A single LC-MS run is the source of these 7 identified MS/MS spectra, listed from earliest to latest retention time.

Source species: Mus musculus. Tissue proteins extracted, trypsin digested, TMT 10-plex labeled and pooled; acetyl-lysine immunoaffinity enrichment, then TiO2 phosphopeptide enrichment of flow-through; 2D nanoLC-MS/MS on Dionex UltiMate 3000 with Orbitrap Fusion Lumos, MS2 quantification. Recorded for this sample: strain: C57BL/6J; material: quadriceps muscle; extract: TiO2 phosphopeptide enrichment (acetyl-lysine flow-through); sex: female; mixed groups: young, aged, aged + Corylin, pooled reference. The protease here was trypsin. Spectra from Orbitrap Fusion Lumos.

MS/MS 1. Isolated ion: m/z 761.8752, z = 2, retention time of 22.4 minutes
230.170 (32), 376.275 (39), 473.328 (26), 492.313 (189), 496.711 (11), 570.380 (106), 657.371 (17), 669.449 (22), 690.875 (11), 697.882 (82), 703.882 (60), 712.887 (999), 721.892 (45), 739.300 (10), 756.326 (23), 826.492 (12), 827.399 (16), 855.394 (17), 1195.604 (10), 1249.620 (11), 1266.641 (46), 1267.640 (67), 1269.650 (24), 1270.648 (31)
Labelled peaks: 376.275: y1 | 473.328: y2 | 570.380: y3 | 669.449: y4 | 492.313: y7^2+ | 657.371: y11^2+ | 756.326: b8-98 | 855.394: b9-98 | 712.887: precursor-98^2+ | 230.170: intact tag
Rank 1: (+42.01)-S(+79.97)ASGDGTRVPPK(+229.16)
ID confidence: 95%
Lower-ranked matches: (+42.01)-SAS(+79.97)GDGTRVPPK(+229.16) [5%]
Positional isomers that this scan does not fully resolve.
Matched intensity: 77%
Protein: Perilipin-4 (Plin4, O88492)

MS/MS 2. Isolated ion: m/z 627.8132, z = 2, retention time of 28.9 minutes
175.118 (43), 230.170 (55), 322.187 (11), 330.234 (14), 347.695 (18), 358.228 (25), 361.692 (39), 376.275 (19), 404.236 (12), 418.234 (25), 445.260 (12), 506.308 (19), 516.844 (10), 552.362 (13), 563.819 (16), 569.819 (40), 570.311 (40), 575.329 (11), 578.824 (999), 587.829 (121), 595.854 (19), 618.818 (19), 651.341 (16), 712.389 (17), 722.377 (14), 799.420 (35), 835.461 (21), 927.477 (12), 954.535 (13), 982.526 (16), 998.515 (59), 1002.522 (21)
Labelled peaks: 175.118: y1 | 322.187: y2 | 506.308: y4 | 358.228: b1 | 445.260: b2 | 575.329: y5-98 | 712.389: y6-98 | 799.420: y7-98 | 651.341: b4-98 | 722.377: b5-98 | 361.692: b5-98^2+ | 835.461: b6-98 | 418.234: b6-98^2+ | 982.526: b7-98 | 330.234: a1 | 578.824: precursor-98^2+ | 230.170: intact tag
Rank 1: (+229.16)-QSHS(+79.97)ALFR
ID confidence: 98%
Lower-ranked matches: n/a
Matched intensity: 76%
Protein: H(+)/Cl(-) exchange transporter 7 (Clcn7, O70496)

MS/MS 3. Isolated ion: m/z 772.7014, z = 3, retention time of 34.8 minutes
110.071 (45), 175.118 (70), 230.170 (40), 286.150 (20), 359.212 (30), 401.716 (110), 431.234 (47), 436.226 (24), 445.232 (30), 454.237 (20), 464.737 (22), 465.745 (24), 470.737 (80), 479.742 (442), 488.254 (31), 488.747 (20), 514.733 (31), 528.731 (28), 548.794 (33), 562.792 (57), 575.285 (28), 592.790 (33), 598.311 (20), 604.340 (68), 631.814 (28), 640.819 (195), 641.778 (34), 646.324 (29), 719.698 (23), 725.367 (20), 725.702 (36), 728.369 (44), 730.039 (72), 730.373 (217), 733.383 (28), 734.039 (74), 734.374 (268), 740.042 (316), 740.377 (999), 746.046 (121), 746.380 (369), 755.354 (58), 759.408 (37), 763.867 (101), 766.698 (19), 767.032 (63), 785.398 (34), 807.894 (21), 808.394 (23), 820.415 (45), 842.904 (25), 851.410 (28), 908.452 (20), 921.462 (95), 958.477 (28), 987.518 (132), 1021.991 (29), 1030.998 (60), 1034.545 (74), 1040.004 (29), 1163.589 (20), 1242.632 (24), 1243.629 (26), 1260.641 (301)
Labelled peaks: 175.118: y1 | 604.340: y5 | 733.383: y6 | 820.415: y7 | 921.462: y8 | 1034.545: y9 | 1163.589: y10 | 1260.641: y11 | 359.212: b1 | 488.254: b2 | 575.285: b3 | 646.324: b4 | 401.716: b5^2+ | 445.232: b6^2+ | 528.731: b7^2+ | 641.778: b9^2+ | 286.150: y2-17 | 1242.632: y11-18 | 785.398: b5-17 | 436.226: b6-18^2+ | 958.477: b7-98 | 479.742: b7-98^2+ | 592.790: b9-98^2+ | 807.894: b13-98^2+ | 851.410: b14-98^2+ | 740.042: precursor-98^3+ | 766.698: precursor-18^3+ | 767.032: precursor-17^3+ | 230.170: intact tag | 808.394: b13-98^2+ iso1 | 1243.629: y11-18 iso1
Rank 1: (+229.16)-EESARSS(+79.97)PELTSESLTQR
ID confidence: 85%
Lower-ranked matches: (+229.16)-EESARS(+79.97)SPELTSESLTQR [10%]
Positional isomers that this scan does not fully resolve.
Matched intensity: 39%
Protein: Supervillin (Svil, Q8K4L3)

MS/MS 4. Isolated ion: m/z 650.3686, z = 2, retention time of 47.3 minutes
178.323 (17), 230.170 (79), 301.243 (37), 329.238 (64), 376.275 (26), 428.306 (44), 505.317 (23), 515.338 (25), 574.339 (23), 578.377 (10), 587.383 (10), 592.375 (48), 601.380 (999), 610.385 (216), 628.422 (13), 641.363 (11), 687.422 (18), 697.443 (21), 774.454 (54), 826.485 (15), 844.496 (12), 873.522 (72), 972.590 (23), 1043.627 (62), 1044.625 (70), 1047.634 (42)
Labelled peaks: 376.275: y1 | 505.317: y2 | 329.238: b1 | 428.306: b2 | 515.338: b3 | 628.422: b4 | 574.339: y3-98 | 687.422: y4-98 | 774.454: y5-98 | 873.522: y6-98 | 697.443: b5-98 | 826.485: b6-98 | 301.243: a1 | 601.380: precursor-98^2+ | 641.363: precursor-18^2+ | 230.170: intact tag
Rank 1: (+229.16)-VVSLS(+79.97)EK(+229.16)
ID confidence: 99%
Lower-ranked matches: n/a
Matched intensity: 75%
Protein: Calsequestrin-2 (Casq2, O09161)

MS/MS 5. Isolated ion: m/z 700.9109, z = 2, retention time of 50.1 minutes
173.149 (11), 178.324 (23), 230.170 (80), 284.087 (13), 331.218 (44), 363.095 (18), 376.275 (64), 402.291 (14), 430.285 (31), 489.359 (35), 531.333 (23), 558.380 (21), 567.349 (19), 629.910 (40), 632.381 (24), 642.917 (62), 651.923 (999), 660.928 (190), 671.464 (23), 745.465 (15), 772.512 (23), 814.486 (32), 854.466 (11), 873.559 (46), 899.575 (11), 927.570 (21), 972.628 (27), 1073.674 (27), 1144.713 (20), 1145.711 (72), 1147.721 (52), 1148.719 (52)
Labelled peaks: 376.275: y1 | 489.359: y2 | 331.218: b1 | 430.285: b2 | 531.333: b3 | 632.381: b4 | 745.465: b5 | 558.380: y3-98 | 671.464: y4-98 | 772.512: y5-98 | 873.559: y6-98 | 972.628: y7-98 | 814.486: b6-98 | 927.570: b7-98 | 402.291: a2 | 651.923: precursor-98^2+ | 230.170: intact tag
Rank 1: (+229.16)-TVTTLS(+79.97)IK(+229.16)
ID confidence: 99%
Lower-ranked matches: n/a
Matched intensity: 71%
Protein: Titin (Ttn, A2ASS6)

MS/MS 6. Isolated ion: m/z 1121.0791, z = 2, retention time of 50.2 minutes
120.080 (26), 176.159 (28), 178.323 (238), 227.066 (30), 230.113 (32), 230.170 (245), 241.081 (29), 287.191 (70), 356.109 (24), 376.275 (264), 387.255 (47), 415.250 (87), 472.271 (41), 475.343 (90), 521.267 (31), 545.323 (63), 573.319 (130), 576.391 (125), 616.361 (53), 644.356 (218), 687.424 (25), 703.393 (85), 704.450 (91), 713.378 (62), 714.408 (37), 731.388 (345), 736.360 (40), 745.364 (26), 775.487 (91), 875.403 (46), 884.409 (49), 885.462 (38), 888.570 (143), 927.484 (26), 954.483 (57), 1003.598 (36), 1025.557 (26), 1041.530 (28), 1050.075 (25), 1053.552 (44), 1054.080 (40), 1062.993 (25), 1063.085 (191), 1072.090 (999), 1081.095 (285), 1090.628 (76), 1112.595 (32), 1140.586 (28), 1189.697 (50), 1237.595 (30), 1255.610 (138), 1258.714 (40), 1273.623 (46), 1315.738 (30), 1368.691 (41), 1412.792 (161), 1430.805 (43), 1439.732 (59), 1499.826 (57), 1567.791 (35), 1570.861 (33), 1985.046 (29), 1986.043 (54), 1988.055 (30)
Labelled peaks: 376.275: y1 | 475.343: y2 | 576.391: y3 | 704.450: y4 | 775.487: y5 | 888.570: y6 | 1003.598: y7 | 1090.628: y8 | 1189.697: y9 | 287.191: b1 | 415.250: b2 | 472.271: b3 | 573.319: b4 | 644.356: b5 | 731.388: b6 | 885.462: b8 | 687.424: y4-17 | 1258.714: y10-98 | 1315.738: y11-98 | 1412.792: y12-98 | 1499.826: y13-98 | 1570.861: y14-98 | 713.378: b6-18 | 954.483: b9-98 | 1053.552: b10-98 | 1140.586: b11-98 | 1255.610: b12-98 | 1368.691: b13-98 | 1439.732: b14-98 | 1567.791: b15-98 | 387.255: a2 | 545.323: a4 | 616.361: a5 | 703.393: a6 | 1072.090: precursor-98^2+ | 230.113: int(QT) | 230.170: intact tag
Rank 1: (+229.16)-GQGTASPGS(+79.97)VSDLAQTVK(+229.16)
ID confidence: 99%
Lower-ranked matches: n/a
Matched intensity: 74%
Protein: Adenylate cyclase type 9 (Adcy9, P51830)

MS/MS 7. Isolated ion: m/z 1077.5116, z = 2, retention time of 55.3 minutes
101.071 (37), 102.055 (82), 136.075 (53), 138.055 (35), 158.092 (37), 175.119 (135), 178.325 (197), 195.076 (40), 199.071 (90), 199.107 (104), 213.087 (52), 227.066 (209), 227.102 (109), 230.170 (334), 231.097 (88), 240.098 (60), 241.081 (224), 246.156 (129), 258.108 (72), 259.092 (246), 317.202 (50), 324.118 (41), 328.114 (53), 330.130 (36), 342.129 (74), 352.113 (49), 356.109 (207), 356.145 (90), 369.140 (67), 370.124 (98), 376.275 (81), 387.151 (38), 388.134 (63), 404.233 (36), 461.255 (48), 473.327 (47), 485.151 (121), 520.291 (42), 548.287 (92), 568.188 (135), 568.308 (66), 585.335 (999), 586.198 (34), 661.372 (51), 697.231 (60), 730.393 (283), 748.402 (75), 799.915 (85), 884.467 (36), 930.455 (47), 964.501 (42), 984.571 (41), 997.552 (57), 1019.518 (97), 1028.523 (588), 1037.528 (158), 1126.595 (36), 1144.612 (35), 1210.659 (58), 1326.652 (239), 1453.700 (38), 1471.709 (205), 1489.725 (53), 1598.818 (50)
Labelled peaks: 175.119: y1 | 246.156: y2 | 585.335: y5 | 930.455: y8 | 1326.652: y12 | 317.202: b1 | 404.233: b2 | 461.255: b3 | 548.287: b4 | 661.372: b5 | 158.092: y1-17 | 568.308: y5-17 | 730.393: b6-98 | 884.467: b8-98 | 997.552: b9-98 | 1126.595: b10-98 | 1471.709: b13-98 | 520.291: a4 | 1028.523: precursor-98^2+ | 213.087: int(DP) | 231.097: int(ET) | 324.118: int(EDP-18) | 342.129: int(EDP) | 102.055: Imm-E | 230.170: intact tag
Rank 1: (+229.16)-SSGSLS(+79.97)PGLETEDPLEAR
ID confidence: 99%
Lower-ranked matches: n/a
Matched intensity: 53%
Protein: 182 kDa tankyrase-1-binding protein (Tnks1bp1, P58871)